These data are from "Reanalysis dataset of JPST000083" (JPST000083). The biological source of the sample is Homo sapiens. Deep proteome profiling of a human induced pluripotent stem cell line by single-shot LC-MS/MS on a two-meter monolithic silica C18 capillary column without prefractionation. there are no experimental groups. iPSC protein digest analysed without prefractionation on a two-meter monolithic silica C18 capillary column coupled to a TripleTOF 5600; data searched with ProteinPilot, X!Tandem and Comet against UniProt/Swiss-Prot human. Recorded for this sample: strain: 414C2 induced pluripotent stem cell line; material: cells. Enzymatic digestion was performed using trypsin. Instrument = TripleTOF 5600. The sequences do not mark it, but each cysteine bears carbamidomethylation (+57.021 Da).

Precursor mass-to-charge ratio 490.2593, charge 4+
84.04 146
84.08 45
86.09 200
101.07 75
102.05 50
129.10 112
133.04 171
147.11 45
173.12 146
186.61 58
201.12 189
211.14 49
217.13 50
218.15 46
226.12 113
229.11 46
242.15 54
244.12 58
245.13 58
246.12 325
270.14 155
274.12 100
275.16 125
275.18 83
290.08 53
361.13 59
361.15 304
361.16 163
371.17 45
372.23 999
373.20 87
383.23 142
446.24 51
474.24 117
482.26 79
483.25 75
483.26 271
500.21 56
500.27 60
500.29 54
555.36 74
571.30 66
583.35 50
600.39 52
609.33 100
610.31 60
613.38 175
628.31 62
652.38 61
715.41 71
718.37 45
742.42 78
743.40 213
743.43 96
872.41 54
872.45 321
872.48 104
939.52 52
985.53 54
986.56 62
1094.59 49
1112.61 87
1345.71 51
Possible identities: {"SLCIPFKPLCELQPGAK": "99%"}
Modifications: only the fixed ones
Chemical formula: C88H144N22O24S2
Precursor mass error: -4.3 ppm
Bonds covered: 10 of 16
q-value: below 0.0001
Precursor neutral mass: 1957.008 Da
Interpreted peaks: y2 (218.15), y4 (372.23), y5 (500.29), y6 (613.38), y7 (742.42), b2 (201.12), b3 (361.15), b4 (474.24), b5 (571.30), b6 (718.37), y2-NH3++ (101.07), y5-NH3 (483.26), y10-H2O (1094.59), a4 (446.24), internal CIP (371.17)